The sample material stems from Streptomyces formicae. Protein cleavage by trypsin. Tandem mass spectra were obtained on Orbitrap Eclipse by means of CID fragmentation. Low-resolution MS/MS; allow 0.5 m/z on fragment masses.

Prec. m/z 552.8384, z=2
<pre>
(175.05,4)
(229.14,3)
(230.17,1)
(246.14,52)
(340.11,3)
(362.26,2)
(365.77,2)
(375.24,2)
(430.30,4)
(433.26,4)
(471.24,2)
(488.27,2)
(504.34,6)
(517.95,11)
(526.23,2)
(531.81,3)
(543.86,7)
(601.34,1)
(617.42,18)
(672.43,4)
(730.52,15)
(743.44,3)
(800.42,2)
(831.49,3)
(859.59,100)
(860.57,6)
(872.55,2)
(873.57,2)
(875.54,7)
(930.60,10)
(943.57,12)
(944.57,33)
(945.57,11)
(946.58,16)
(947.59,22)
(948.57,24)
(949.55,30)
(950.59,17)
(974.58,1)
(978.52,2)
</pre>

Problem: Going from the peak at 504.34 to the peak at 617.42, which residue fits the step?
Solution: Difference 113.08, in line with leucine or isoleucine (L/I) (residue mass 113.08).

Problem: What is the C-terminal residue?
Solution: R (arginine).

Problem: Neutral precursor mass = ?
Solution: It is 1103.662 Da, since (m/z − 1.00728) × 2 gives that value.

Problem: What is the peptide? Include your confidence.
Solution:
- [TMTpro]-GAAIIEAR | secure

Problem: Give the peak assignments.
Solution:
mz,ion
175.05,y1
229.14,y2-NH3
246.14,y2
362.26,b1
375.24,y3
433.26,b2
504.34,b3
543.86,parent-H2O^2
617.42,b4
672.43,y6
730.52,b5
743.44,y7
831.49,a6
859.59,b6
860.57,b6 M+1
930.60,b7

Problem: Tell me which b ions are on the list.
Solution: b1, b2, b3, b4, b5, b6 and b7.